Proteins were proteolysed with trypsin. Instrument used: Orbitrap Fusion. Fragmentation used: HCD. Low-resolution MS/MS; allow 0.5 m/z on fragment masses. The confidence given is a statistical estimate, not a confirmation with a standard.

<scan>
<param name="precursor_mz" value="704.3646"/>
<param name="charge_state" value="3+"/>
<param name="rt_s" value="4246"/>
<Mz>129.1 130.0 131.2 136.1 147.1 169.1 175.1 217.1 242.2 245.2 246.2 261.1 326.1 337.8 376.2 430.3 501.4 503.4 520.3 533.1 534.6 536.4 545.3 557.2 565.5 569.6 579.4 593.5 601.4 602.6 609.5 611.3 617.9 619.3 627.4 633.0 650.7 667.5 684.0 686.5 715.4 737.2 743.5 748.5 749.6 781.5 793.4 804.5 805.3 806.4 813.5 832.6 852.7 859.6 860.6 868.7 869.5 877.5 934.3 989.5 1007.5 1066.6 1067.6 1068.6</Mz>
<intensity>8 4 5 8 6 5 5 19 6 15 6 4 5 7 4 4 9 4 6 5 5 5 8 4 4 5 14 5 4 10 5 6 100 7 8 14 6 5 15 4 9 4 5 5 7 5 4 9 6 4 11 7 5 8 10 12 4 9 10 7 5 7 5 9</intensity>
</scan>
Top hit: LMLQQMIDASQAHVN(deam)GVVR
Confidence: 98%
Elemental formula: C89H151N27O28S2
Calculated mass: 2110.0663 Da
Intensity explained: 29%
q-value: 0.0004
Precursor neutral mass: 2110.072 Da
Order not fixed by the main ion series: L1-M2, I7-A9, S10-A12, H13-V14, G16-V18
Peaks accounted for: 175.1 -> y1; 430.3 -> y4; 545.3 -> y5; 781.5 -> y7; 534.6 -> y10 2+; 684.0 -> y13 2+; 749.6 -> y14 2+; 813.5 -> y15 2+; 877.5 -> y16 2+; 934.3 -> y17 2+; 245.2 -> b2; 804.5 -> y15-H2O 2+; 579.4 -> y16-H2O 3+; 217.1 -> a2; 627.4 -> y12 2+ or y6-NH3; 868.7 -> y16-H2O 2+ or y16-NH3 2+